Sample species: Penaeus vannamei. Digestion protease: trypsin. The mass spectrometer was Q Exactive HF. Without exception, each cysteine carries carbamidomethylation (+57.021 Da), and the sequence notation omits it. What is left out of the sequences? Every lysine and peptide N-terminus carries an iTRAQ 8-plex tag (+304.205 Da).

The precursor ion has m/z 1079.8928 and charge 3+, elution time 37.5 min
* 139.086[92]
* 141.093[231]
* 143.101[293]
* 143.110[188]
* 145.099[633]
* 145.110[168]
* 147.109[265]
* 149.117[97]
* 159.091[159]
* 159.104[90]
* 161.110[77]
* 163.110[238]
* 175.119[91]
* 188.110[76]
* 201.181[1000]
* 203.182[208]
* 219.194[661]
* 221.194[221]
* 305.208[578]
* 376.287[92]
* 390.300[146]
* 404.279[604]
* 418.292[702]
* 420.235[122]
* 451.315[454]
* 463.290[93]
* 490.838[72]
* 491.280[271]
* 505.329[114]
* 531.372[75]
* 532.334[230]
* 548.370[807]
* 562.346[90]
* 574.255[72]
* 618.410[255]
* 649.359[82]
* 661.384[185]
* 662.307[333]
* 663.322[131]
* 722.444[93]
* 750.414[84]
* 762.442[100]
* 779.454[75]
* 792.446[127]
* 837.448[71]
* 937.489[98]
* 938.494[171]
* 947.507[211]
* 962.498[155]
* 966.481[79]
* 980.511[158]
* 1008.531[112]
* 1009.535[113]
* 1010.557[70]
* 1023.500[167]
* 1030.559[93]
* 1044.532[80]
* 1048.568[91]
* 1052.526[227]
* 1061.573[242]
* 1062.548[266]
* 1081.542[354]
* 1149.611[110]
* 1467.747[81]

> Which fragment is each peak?
451.315	y1
548.370	y2
490.838	y3(2+)
779.454	y8(2+)
404.279	b1
532.334	b2
661.384	b3
762.442	b4
947.507	b6
1048.568	b7
1030.559	b7-H2O
376.287	a1
159.091	imm(W)

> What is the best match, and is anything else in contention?
VQETGQTWSDEDDFSVEKPK
Est. probability: 0.99
Runners-up: nothing close

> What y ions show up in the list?
y1, y2, y3 and y8.

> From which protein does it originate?
Putative hemocyte protein-glutamine gamma-glutamyltransferase (C7M84_020447, A0A3R7PCW4), residues 670 to 689.

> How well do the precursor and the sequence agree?
With a calculated m/z of 1079.8941, the error comes to -1.2 ppm.

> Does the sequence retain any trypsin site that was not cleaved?
Missed sites: 0.